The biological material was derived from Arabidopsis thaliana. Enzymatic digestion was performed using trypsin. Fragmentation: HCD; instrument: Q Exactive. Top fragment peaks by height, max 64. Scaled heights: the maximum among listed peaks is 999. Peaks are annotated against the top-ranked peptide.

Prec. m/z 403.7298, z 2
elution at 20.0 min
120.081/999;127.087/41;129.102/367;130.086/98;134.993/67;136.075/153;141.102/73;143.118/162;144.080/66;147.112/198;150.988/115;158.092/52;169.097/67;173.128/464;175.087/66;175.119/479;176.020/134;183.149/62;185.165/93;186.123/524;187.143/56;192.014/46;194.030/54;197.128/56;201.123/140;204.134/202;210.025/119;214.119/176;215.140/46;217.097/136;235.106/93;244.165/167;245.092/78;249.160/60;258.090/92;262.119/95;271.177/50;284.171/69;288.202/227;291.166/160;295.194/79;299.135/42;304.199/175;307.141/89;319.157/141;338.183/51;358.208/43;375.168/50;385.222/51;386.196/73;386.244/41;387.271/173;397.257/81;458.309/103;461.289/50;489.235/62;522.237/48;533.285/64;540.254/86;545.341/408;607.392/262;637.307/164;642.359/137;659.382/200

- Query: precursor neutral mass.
  805.445 Da [(m/z − 1.00728) × 2].

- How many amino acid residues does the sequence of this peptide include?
  7 residues long.

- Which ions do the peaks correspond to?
  y1 +R	175.12
y2 +L	288.20
y3 +V	387.27
y4 +A	458.31
y5 +S	545.34
y6 +N	659.38
b2 +FN	262.12
y1-17	158.09
y2-17	271.18
y6-17	642.36
b2-17	245.09
immonium F	120.08

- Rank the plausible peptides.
  FNSAVLR
Confidence: 0.99

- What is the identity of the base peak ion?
  For m/z 120.081, the assignment is immonium F: the immonium ion of phenylalanine.

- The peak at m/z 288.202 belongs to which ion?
  At m/z 288.202 the ion is y2, which denotes the last 2 residues (LR), charge 1+.

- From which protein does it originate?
  Probable plastid-lipid-associated protein 11, chloroplastic (PAP11, O81304), residues 156 to 162 (not unique: other genes encoding it, 1).

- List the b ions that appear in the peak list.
  b2.